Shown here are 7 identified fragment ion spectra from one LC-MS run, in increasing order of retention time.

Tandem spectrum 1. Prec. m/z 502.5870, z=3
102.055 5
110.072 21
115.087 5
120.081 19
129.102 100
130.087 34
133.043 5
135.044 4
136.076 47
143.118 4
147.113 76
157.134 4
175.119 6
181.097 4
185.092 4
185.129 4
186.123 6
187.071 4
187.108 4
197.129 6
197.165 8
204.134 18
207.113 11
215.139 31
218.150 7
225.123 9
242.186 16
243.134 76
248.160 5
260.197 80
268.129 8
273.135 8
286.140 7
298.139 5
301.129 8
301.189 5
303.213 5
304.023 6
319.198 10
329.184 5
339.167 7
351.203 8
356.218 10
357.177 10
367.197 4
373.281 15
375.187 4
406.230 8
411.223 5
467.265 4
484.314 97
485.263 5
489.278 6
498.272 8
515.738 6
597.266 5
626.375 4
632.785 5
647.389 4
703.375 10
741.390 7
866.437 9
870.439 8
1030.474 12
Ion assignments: 102.055 [imm(E)]; 120.081 [imm(F)]; 129.102 [y1-H2O]; 130.087 [y1-NH3]; 133.043 [imm(C(cam))]; 136.076 [imm(Y)]; 147.113 [y1]; 186.123 [y2-H2O]; 187.108 [y2-NH3]; 204.134 [y2]; 242.186 [b2]; 351.203 [y3]; 498.272 [y4]; 515.738 [y8++]; 597.266 [y9++]; 626.375 [y5]; 632.785 [y10++]; 741.390 [y6]; 870.439 [y7]; 1030.474 [y8]
Interpretation: KLAYC[+57.0215]EDKFFGK
Reliability: 99%
Intensity explained: 41%; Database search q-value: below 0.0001; Observed mass: 1504.739 Da

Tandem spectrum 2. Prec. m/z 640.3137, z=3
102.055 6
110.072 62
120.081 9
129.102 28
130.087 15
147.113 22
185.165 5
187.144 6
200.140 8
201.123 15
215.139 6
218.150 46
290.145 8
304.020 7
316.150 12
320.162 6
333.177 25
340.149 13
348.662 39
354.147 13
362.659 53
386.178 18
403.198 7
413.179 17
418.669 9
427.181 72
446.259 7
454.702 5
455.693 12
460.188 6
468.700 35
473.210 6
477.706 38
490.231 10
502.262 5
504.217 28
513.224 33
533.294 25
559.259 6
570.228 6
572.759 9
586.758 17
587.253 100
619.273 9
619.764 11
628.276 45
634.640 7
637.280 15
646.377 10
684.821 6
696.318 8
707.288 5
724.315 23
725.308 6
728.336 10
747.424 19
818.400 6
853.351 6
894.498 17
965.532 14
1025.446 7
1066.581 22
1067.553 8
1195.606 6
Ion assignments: 102.055 [imm(E)]; 110.072 [imm(H)]; 120.081 [imm(F)]; 129.102 [y1-H2O]; 130.087 [y1-NH3]; 147.113 [y1]; 187.144 [internal-TI-CO]; 200.140 [y2-H2O]; 201.123 [y2-NH3]; 215.139 [internal-TI]; 218.150 [y2]; 316.150 [y3-NH3]; 320.162 [internal-TAF]; 333.177 [y3]; 354.147 [b6-NH3++]; 362.659 [b6++]; 386.178 [b3]; 418.669 [b7-NH3++]; 427.181 [b7++]; 446.259 [y4]; 468.700 [b8-H2O++]; 473.210 [b4]; 477.706 [b8++]; 504.217 [b9-H2O++]; 513.224 [b9++]; 533.294 [y5]; 559.259 [a5]; 570.228 [b5-NH3]; 586.758 [b10++]; 587.253 [b5]; 628.276 [b11-H2O++]; 634.640 [prec-NH3+++]; 637.280 [b11++]; 646.377 [y6]; 684.821 [b12-H2O++]; 696.318 [a6]; 707.288 [b6-NH3]; 724.315 [b6]; 728.336 [b13-H2O++]; 747.424 [y7]; 853.351 [b7]; 894.498 [y8]; 965.532 [y9]; 1025.446 [b9]; 1066.581 [y10]
Interpretation: RNDSNHETAFTISIDAK
Reliability: 99%
Intensity explained: 83%; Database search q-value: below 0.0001; Source protein: 3,4-dihydroxy-2-butanone 4-phosphate synthase (ribB, A0AAI8MLT9); Observed mass: 1917.919 Da

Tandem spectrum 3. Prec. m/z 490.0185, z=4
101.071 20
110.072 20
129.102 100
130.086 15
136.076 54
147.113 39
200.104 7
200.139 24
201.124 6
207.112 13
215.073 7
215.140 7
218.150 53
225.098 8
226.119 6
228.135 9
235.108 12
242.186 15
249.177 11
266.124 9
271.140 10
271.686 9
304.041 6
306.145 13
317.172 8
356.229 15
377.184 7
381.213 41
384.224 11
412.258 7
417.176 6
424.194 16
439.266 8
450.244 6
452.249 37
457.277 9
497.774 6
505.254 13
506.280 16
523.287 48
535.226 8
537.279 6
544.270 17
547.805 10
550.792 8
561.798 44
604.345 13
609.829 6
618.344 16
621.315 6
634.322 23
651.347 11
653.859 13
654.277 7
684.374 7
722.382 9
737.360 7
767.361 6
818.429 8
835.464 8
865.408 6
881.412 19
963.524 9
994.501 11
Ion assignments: 101.071 [imm(Q)]; 110.072 [imm(H)]; 129.102 [y1-H2O]; 130.086 [y1-NH3]; 136.076 [imm(Y)]; 147.113 [y1]; 200.104 [internal-AQ]; 200.139 [y2-H2O]; 201.124 [y2-NH3]; 207.112 [internal-AY-CO]; 215.140 [internal-LT]; 218.150 [y2]; 225.098 [internal-SH]; 228.135 [internal-NL]; 235.108 [internal-AY]; 242.186 [b2]; 266.124 [internal-HQ]; 271.140 [internal-AQA]; 306.145 [internal-AAY]; 356.229 [b3]; 377.184 [internal-AAYA]; 381.213 [y3]; 384.224 [internal-LAQA]; 424.194 [internal-ASHQ]; 450.244 [internal-HQLA]; 452.249 [y4]; 457.277 [internal-KNLT]; 497.774 [b9++]; 523.287 [y5]; 550.792 [y10++]; 561.798 [b10++]; 609.829 [b11-NH3++]; 618.344 [b11++]; 621.315 [y12-NH3++]; 634.322 [y6-NH3]; 651.347 [y6]; 653.859 [b12++]; 722.382 [y7]; 835.464 [y8]; 963.524 [y9]
Interpretation: IKNLTEASHQLAQAAYAK
Reliability: 98%
Intensity explained: 78%; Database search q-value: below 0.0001; Source protein: Chaperone protein DnaK (dnaK, A0AAI8MM49); Observed mass: 1956.045 Da

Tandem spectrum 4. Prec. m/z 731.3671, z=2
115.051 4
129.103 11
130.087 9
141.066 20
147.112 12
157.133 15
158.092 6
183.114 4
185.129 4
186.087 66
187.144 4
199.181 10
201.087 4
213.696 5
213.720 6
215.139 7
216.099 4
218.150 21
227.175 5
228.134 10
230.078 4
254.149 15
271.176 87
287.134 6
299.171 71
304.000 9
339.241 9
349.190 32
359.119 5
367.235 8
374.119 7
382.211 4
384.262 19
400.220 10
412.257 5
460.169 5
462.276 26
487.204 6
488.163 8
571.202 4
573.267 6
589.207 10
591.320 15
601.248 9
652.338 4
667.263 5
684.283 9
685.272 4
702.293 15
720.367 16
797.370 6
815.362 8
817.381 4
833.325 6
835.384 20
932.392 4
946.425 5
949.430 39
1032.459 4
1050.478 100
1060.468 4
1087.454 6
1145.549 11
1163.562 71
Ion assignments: 115.051 [b2]; 129.103 [y1-H2O]; 130.087 [y1-NH3]; 147.112 [y1]; 157.133 [internal-AI-CO]; 158.092 [a3]; 185.129 [internal-AI]; 186.087 [b3]; 187.144 [internal-LT-CO]; 199.181 [internal-IL-CO]; 215.139 [internal-LT]; 216.099 [internal-TN]; 218.150 [y2]; 227.175 [internal-IL]; 230.078 [internal-ND]; 271.176 [a4]; 299.171 [b4]; 349.190 [y3]; 359.119 [internal-NDE]; 374.119 [internal-DEE]; 384.262 [a5]; 412.257 [b5]; 460.169 [internal-TNDE]; 462.276 [y4]; 487.204 [internal-DEEL]; 488.163 [internal-NDEE]; 591.320 [y5]; 720.367 [y6]; 817.381 [y7-H2O]; 835.384 [y7]; 932.392 [y8-NH3]; 949.430 [y8]; 1032.459 [y9-H2O]; 1050.478 [y9]; 1145.549 [y10-H2O]; 1163.562 [y10]
Interpretation: GGAILTNDEELMAK
Reliability: 99%
Intensity explained: 78%; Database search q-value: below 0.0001; Source protein: Serine hydroxymethyltransferase (glyA, A0ABN0BBL3); Observed mass: 1460.720 Da

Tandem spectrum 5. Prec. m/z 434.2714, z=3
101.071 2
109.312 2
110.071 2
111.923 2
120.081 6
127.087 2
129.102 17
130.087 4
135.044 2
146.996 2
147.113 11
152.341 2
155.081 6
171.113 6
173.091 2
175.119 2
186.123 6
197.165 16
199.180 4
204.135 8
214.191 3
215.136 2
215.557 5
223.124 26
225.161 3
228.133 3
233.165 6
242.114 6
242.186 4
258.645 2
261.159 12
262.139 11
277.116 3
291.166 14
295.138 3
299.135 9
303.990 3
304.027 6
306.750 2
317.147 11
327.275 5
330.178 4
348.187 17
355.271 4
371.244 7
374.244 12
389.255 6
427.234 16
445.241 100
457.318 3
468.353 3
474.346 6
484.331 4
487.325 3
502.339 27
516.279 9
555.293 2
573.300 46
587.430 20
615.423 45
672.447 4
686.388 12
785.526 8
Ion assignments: 120.081 [imm(F)]; 127.087 [internal-PG-CO]; 129.102 [y1-H2O]; 130.087 [y1-NH3]; 147.113 [y1]; 155.081 [internal-PG]; 171.113 [internal-IG]; 186.123 [b3-H2O++]; 204.135 [y2]; 214.191 [a2]; 223.124 [y5++]; 225.161 [b2-NH3]; 233.165 [internal-LF-CO]; 242.114 [internal-PGS]; 242.186 [b2]; 258.645 [y6++]; 261.159 [internal-LF]; 291.166 [y3]; 299.135 [internal-PGSG]; 330.178 [y4-H2O]; 348.187 [y4]; 371.244 [b3-H2O]; 374.244 [internal-LFL]; 389.255 [b3]; 427.234 [y5-H2O]; 445.241 [y5]; 474.346 [a4]; 484.331 [b4-H2O]; 487.325 [internal-LFLI]; 502.339 [b4]; 516.279 [y6]; 555.293 [y7-H2O]; 573.300 [y7]; 587.430 [a5]; 615.423 [b5]; 686.388 [y8]; 785.526 [b7]
Interpretation: KLFLIIGAPGSGK
Reliability: 99%
Intensity explained: 83%; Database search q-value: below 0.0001; Source protein: Adenylate kinase (adk, A0AAI8MM36); Observed mass: 1299.792 Da

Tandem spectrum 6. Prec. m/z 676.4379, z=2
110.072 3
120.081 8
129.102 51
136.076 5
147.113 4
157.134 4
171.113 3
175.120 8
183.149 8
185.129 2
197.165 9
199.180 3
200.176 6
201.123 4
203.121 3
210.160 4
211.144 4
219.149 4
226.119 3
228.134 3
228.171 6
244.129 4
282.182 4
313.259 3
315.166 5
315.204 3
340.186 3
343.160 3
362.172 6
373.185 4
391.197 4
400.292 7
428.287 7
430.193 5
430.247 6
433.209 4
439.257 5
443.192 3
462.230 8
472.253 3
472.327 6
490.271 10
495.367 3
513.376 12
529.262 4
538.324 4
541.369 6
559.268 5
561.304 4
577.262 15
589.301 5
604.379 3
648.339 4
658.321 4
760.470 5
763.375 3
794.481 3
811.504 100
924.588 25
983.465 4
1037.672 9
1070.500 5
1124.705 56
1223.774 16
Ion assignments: 175.120 [y1]; 200.176 [a2]; 201.123 [internal-SI]; 210.160 [b2-H2O]; 211.144 [b2-NH3]; 228.171 [b2]; 315.204 [b3]; 340.186 [internal-PIE]; 400.292 [a4]; 428.287 [b4]; 439.257 [internal-PIEV]; 472.327 [y4]; 513.376 [a5]; 538.324 [internal-PIEVV]; 541.369 [b5]; 794.481 [y7-NH3]; 811.504 [y7]; 924.588 [y8]; 1037.672 [y9]; 1124.705 [y10]; 1223.774 [y11]
Interpretation: KVSIIPIEVVVR
Reliability: 99%
Intensity explained: 54%; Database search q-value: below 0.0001; Source protein: Phosphoribosylaminoimidazole-succinocarboxamide synthase (purC, A0ABN0BBS4); Observed mass: 1350.861 Da

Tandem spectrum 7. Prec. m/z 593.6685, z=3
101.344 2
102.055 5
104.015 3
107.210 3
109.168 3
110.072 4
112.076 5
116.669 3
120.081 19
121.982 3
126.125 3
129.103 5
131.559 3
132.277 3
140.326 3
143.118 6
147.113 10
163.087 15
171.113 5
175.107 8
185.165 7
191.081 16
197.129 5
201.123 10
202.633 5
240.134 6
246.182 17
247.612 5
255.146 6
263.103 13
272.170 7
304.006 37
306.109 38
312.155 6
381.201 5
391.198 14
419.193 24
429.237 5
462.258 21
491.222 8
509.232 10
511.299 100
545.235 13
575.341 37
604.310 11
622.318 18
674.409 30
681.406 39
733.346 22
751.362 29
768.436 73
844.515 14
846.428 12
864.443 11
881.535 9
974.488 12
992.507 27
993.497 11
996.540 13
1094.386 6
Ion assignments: 102.055 [a1]; 110.072 [imm(H)]; 129.103 [y1-H2O]; 147.113 [y1]; 246.182 [y2]; 429.237 [internal-VLSE]; 462.258 [y4]; 491.222 [b4-H2O]; 509.232 [b4]; 575.341 [y5]; 604.310 [b5-H2O]; 622.318 [b5]; 674.409 [y6]; 733.346 [b6-H2O]; 751.362 [b6]; 844.515 [y8]; 846.428 [b7-H2O]; 864.443 [b7]; 974.488 [b9-H2O]; 992.507 [b9]
Interpretation: ELEHLEIAGLVLSEVK
Reliability: 99%
Intensity explained: 36%; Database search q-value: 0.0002; Source protein: Uncharacterized protein (HCBAA847_0884, A0AAI8MNE9); Observed mass: 1777.984 Da

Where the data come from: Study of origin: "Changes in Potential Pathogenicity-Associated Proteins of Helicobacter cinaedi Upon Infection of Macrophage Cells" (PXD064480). The material is from Helicobacter cinaedi CCUG 18818 = ATCC BAA-847. Conditions of this sample: strain: ATCC BAA-847. Digestion: trypsin. Tandem mass spectra were obtained on Q Exactive HF.